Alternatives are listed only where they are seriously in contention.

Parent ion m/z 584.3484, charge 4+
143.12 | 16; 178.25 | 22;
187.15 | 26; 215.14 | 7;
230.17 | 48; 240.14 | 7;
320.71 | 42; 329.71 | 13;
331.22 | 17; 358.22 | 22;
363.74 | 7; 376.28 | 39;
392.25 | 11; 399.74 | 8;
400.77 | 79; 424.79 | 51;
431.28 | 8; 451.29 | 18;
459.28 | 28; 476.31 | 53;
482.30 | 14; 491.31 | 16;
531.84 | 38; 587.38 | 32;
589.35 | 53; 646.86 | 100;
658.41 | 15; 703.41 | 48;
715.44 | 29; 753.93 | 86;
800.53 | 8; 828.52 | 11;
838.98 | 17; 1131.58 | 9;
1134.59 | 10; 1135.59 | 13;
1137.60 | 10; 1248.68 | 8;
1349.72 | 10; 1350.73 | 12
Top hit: TQK[TMT6plex]AGITIDDVDK[TMT6plex]DK[TMT6plex]
Chance of being right: 99%
Modified residues: a TMT 6/10/11-plex tag on K3, a TMT 6/10/11-plex tag on K13 and a TMT 6/10/11-plex tag on K15
Chemical formula: C93[13C]12H179N22[15N]3O33
Calculated monoisotopic mass: 2333.3411 Da
Intensity explained: 67%
Bonds covered: 12 of 14
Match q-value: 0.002
Protein: Putative cell wall binding repeat 2-containing protein (Dhaf_4483, B8FWI6)
Taxon: Desulfitobacterium hafniense
Observed mass: 2333.364 Da
Residues whose order the peaks leave open: T1-K3
Peak labels:
376.28	y1
491.31	y2
424.79	y3^2+
482.30	y4^2+
531.84	y5^2+
589.35	y6^2+
646.86	y7^2+
703.41	y8^2+
753.93	y9^2+
838.98	y11^2+
587.38	b3
658.41	b4
329.71	b4^2+
715.44	b5
358.22	b5^2+
828.52	b6
320.71	b4-H2O^2+
800.53	a6
187.15	internal IT-CO
215.14	internal IT
230.17	intact tag

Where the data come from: The biological material was derived from Desulfitobacterium hafniense DCB-2. Recorded for this sample: strain: DCB-2; material: cells; extract: OFF-Gel peptide fraction; fraction: 03. Peptides were generated by digestion with trypsin. Instrument: Orbitrap Fusion Lumos, HCD.